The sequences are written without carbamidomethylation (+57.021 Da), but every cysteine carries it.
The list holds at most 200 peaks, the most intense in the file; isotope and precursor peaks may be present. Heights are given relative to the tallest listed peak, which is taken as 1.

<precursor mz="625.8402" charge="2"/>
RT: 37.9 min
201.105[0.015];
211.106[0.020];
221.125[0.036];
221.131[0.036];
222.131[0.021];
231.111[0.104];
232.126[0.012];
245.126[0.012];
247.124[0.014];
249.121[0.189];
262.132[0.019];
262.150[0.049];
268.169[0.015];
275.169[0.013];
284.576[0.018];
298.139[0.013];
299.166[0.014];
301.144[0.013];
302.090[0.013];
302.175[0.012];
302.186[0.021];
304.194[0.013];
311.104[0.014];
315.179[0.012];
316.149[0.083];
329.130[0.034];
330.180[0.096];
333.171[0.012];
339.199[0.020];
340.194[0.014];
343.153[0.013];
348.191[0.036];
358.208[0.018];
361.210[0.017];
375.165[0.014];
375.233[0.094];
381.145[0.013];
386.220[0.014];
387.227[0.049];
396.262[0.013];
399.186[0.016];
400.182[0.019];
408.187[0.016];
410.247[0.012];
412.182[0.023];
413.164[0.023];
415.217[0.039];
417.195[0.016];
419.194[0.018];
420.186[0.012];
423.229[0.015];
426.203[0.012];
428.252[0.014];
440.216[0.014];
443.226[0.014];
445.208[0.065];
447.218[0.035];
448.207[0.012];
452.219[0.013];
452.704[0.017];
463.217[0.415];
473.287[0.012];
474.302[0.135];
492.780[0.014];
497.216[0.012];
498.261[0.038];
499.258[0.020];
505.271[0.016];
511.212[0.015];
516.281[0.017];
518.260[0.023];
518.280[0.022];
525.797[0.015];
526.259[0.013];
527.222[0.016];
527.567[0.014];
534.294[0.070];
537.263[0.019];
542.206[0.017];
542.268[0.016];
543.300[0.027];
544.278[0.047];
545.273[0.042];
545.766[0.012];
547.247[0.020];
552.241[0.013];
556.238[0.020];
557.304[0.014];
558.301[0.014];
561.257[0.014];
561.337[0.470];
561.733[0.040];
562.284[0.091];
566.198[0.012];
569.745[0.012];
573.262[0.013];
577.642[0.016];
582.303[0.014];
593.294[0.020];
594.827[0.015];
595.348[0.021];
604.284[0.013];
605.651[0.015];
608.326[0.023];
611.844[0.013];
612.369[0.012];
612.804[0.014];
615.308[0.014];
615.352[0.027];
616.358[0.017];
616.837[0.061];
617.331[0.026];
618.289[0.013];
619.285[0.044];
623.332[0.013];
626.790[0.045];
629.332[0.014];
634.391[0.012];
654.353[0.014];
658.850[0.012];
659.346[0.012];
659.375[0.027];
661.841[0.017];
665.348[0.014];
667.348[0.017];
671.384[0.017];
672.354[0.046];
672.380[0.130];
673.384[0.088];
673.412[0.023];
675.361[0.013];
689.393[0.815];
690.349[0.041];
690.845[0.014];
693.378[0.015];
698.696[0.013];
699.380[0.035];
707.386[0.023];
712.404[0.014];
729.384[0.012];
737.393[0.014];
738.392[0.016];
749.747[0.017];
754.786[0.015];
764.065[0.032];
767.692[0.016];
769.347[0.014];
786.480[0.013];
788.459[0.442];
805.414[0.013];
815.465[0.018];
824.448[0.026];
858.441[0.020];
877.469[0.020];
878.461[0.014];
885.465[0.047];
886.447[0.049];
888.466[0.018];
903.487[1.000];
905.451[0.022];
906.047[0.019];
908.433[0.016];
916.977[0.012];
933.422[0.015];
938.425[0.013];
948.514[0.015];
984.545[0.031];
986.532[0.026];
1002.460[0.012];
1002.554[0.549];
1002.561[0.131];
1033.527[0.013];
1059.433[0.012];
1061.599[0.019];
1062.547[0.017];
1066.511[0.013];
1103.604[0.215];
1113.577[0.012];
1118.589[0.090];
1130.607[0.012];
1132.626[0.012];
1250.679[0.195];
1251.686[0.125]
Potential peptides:
1) FTVDVQSVISR (confidence 0.99)
Calculated mass: 1249.6667 Da | Intensity explained: 57% | Bond coverage: 9 of 10 | Protein's organism: Caulobacter vibrioides | Order not fixed by the main ion series: S10-R11
Peaks accounted for:
a2	221.131
b2-H2O	231.111
y2-NH3	245.126
b2	249.121
y2	262.150
internal TVD-H2O	298.139
internal TVD	316.149
b3-H2O	330.180
b3	348.191
y3-NH3	358.208
y3	375.233
y7-NH3²⁺	386.220
internal TVDV	415.217
internal QSVI	428.252
b4-H2O	445.208
b4	463.217
y4	474.302
y9-H2O²⁺	492.780
a5	534.294
y10-H2O²⁺	543.300
b5-H2O	544.278
y5	561.337
b5	562.284
precursor-H2O²⁺	616.837
precursor-NH3²⁺	617.331
y6-H2O	671.384
y6	689.393
b6	690.349
y7	788.459
b8-H2O	858.441
y8	903.487
y9-H2O	984.545
y9	1002.561
y10	1103.604

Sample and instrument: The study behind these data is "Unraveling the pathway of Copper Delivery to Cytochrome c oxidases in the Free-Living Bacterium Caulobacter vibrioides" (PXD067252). The sample comes from Caulobacter vibrioides NA1000. Sample conditions: strain: NA1000; material: whole cells. The protease here was trypsin. Data were collected on timsTOF Pro.